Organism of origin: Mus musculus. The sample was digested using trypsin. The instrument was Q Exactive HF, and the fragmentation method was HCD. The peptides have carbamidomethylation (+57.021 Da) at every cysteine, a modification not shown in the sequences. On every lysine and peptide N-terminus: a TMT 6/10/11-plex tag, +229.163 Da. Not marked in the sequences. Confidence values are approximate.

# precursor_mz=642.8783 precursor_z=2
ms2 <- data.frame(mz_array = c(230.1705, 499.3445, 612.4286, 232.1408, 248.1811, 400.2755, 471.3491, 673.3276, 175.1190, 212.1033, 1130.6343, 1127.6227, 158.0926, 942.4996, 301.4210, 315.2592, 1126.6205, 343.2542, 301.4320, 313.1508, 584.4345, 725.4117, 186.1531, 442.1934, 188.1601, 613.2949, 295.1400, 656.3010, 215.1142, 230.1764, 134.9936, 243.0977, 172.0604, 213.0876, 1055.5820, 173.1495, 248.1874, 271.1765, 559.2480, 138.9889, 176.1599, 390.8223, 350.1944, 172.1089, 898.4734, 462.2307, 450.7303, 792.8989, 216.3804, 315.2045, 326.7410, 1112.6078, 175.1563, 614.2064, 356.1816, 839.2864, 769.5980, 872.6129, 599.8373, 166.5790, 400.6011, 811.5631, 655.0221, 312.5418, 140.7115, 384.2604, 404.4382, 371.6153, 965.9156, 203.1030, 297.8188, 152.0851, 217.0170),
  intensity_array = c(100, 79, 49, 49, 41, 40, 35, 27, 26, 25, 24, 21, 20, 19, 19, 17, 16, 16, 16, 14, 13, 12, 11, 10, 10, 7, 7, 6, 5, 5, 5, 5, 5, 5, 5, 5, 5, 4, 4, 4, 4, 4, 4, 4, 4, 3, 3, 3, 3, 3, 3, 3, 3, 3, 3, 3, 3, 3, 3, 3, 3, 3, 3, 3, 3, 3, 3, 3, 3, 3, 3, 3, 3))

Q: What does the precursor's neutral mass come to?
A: Neutral mass = 2 × (m/z − 1.00728) = 1283.742 Da.

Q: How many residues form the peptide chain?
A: 10 residues in total.

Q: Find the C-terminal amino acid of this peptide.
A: The residue is arginine (R).

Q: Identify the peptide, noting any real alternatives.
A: LGVIPNTEGR (99%)

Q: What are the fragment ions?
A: y1-NH3 = 158.09; y1 = 175.12; int. PN = 212.10; y2-NH3 = 215.11; whole tag = 230.17; y2 = 232.14; int. PNT-H2O = 295.14; int. PNT = 313.15; a1 = 315.26; b1 = 343.25; b2 = 400.28; int. PNTE = 442.19; y4 = 462.23; a3 = 471.35; b3 = 499.34; y5-NH3 = 559.25; a4 = 584.43; b4 = 612.43; y6-NH3 = 656.30; y6 = 673.33; y9 = 942.50

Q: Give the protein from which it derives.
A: NADPH:adrenodoxin oxidoreductase, mitochondrial (Fdxr, Q61578), residues 380 to 389.

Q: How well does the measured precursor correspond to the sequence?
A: Calc. m/z 642.8773, error +1.6 ppm.